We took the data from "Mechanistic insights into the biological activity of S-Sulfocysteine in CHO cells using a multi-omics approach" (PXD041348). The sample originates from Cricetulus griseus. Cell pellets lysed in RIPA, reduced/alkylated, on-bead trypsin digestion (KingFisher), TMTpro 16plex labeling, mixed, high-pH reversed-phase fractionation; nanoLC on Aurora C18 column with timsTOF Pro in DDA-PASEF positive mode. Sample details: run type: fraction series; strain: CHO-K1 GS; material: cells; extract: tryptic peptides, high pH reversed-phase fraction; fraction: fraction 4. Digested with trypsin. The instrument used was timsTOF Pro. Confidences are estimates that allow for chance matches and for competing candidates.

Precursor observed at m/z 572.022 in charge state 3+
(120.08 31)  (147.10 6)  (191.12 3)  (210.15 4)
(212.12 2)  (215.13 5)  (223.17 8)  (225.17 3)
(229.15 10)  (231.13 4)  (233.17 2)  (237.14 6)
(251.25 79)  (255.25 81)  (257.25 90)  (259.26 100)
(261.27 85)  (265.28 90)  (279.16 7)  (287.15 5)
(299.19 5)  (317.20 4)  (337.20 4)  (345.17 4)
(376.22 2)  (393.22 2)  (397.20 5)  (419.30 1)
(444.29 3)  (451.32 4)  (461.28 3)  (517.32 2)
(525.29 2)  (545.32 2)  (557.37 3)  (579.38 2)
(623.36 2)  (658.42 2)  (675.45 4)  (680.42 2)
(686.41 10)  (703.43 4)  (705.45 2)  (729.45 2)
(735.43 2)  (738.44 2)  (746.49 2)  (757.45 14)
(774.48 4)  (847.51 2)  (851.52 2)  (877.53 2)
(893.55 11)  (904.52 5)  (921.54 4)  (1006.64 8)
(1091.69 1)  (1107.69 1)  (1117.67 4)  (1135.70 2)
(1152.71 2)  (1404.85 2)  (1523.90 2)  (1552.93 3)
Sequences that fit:
- [+304.2071]-RLEAFLTQK[+304.2071] (probable, 90%)
Chemical formula: C66[13C]14H134N16[15N]4O20
Calculated mass: 1713.0434 Da
Matched intensity: 14%
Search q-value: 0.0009
Neutral mass: 1713.044 Da
Ion assignments: 120.08 -> imm(F) | 757.45 -> b4-NH3 | 893.55 -> a5 | 686.41 -> b3-NH3 | 904.52 -> b5-NH3 | 703.43 -> b3 | 774.48 -> b4 | 451.32 -> y1 | 1117.67 -> b7-H2O | 921.54 -> b5 | 675.45 -> a3 | 461.28 -> b5(2+) | 557.37 -> b2-NH3 | 579.38 -> y2 | 1135.70 -> b7 | 680.42 -> y3 | 623.36 -> b8-H2O(2+)